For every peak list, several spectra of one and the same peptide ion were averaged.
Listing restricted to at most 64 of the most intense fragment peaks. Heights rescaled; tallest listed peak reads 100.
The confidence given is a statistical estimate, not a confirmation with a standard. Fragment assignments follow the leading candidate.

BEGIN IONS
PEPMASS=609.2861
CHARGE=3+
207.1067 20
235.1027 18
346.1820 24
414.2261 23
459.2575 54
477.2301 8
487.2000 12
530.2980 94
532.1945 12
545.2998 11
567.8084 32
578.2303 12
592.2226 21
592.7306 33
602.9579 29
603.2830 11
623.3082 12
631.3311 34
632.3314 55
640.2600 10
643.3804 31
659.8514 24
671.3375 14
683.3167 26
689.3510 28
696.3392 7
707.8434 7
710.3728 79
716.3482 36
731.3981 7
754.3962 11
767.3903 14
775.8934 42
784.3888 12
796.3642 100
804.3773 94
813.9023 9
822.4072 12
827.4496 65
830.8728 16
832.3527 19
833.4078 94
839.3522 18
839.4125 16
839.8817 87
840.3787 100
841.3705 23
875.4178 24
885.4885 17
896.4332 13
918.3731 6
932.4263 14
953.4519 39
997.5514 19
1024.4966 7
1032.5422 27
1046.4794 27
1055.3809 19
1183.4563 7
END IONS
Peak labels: 840.3787 -> y14 2+ iso1 | 796.3642 -> y13 2+ | 530.2980 -> y5 | 839.8817 -> y14 2+ | 459.2575 -> y4 | 716.3482 -> y12 2+ | 643.3804 -> y6 | 1032.5422 -> y9 | 346.1820 -> y3 | 592.2226 -> b9 2+ | 207.1067 -> a2 | 1055.3809 -> b8 | 235.1027 -> b2 | 885.4885 -> y8 | 830.8728 -> y14-H2O 2+ | 603.2830 -> p-H2O 3+ | 754.3962 -> y7-NH3 | 640.2600 -> b10-NH3 2+ | 1183.4563 -> b9 | 707.8434 -> y12-NH3 2+
Matches:
- FSC(cam)DFHFNQLAIGNR [99%]
Elemental formula: C81H116N24O23S; Monoisotopic mass: 1824.8366 Da; Bond coverage: 10 of 14; Protein: Polycomb group protein FIE2 (FIE2, Q8VZY6); Taxon: Zea mays; Residues the ladder does not order: D4-H6, G13-R15

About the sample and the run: Sample organism: Zea mays. Fragmentation was done with CID.